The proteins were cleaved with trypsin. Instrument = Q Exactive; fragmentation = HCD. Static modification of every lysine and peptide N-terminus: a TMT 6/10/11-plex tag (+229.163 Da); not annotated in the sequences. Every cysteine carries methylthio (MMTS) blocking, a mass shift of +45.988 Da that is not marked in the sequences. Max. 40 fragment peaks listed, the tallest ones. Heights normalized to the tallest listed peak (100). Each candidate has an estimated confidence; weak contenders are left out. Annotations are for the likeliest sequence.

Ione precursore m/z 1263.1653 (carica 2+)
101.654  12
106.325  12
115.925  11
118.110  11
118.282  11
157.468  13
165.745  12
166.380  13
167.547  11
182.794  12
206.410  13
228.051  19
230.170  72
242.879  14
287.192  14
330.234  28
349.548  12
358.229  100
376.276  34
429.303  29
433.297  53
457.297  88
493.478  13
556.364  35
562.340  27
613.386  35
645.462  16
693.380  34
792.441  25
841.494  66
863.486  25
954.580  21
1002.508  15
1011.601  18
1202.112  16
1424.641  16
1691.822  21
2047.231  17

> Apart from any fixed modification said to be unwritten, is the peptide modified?
Nope.

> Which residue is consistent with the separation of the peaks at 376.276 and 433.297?
It works out to 57.021, which fits glycine (G) (residue mass 57.021).

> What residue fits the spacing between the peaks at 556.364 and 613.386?
The step is 57.022; glycine (G) has residue mass 57.021 and matches it.

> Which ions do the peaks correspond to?
| m/z | ion |
|---|---|
| 376.276 | y1 |
| 433.297 | y2 |
| 562.340 | y3 |
| 693.380 | y4 |
| 792.441 | y5 |
| 863.486 | y6 |
| 287.192 | b1 |
| 358.229 | b2 |
| 457.297 | b3 |
| 556.364 | b4 |
| 613.386 | b5 |
| 841.494 | b7 |
| 954.580 | b8 |
| 1011.601 | b9 |
| 330.234 | a2 |
| 429.303 | a3 |
| 230.170 | intact tag |

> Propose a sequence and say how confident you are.
GAVVGIDLGTTNSCVAVMEGK (prob. 99%)

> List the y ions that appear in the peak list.
y1, y2, y3, y4, y5 and y6.